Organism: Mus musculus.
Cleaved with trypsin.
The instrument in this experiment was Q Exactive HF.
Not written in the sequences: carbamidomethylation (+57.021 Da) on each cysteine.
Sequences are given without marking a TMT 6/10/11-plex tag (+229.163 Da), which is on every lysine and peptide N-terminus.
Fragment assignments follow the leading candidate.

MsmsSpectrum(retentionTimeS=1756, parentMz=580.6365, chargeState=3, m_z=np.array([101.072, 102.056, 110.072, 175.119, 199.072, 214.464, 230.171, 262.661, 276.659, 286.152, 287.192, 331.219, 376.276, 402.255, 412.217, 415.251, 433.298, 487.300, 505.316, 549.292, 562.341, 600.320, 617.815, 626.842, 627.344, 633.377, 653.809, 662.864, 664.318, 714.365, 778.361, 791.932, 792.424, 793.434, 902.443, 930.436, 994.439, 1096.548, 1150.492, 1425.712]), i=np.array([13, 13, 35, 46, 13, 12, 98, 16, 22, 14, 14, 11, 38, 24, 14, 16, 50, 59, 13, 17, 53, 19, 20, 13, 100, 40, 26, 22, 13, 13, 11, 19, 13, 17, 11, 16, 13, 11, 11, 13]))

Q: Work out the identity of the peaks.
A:
immonium E: 102.06
whole tag: 230.17
b1: 331.22
y1: 376.28
b2: 402.26
y2: 505.32
b3: 549.29
y3: 562.34
b4-CH4SO: 600.32
y4: 633.38
b4: 664.32
b5-CH4SO: 714.37
b5: 778.36
b7-CH4SO: 930.44
b7: 994.44

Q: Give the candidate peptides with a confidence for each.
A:
1. TAM[+15.9949]DNSEIAGEK - 99%

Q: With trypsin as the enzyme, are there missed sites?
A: Count: 0.